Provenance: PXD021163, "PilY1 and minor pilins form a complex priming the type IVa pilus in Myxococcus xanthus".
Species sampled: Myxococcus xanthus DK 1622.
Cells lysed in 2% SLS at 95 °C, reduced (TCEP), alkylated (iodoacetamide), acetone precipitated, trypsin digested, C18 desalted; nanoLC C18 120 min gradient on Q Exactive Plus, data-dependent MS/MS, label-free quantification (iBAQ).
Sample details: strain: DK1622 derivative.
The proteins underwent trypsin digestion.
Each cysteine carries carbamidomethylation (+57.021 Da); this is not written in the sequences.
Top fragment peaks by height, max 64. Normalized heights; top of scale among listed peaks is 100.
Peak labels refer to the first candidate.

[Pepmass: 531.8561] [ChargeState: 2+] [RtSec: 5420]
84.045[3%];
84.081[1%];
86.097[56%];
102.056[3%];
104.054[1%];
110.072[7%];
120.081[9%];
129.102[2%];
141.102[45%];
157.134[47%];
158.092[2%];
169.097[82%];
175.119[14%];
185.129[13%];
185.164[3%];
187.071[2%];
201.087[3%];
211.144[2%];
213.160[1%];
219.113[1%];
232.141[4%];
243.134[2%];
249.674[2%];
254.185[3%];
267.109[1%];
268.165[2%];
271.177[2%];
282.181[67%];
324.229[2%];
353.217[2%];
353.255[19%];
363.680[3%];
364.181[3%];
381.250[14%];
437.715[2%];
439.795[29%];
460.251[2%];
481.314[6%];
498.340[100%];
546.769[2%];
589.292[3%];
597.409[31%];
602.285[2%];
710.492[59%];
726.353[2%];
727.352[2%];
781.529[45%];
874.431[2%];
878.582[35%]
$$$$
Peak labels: 86.097 imm. L/I, 141.102 int PA-CO, 157.134 a(2), 158.092 y(1)-NH3, 169.097 int PA, 175.119 y(1), 185.129 b(2), 185.164 int LV-CO, 211.144 int IP, 213.160 int LV, 254.185 a(3), 271.177 y(2)-NH3, 282.181 b(3), 324.229 int PLL, 353.217 b(4), 381.250 int PALV, 439.795 y(8)^2, 481.314 y(4)-NH3, 498.340 y(4), 597.409 y(5), 710.492 y(6), 781.529 y(7), 878.582 y(8)
Assignment: AIPALVPLLR
How sure: secure, 99%
Molecular formula: C51H91N13O11 | Theoretical neutral mass: 1061.6961 Da | Precursor mass error: +1.5 ppm | Bond coverage: 6 of 9 | Protein: PBS lyase HEAT-like repeat protein (MXAN_1397, Q1DCG9) | Protein positions: 128-137 | Protein's organism: Myxococcus xanthus | Residues the ladder does not order: A1-I2, P7-L9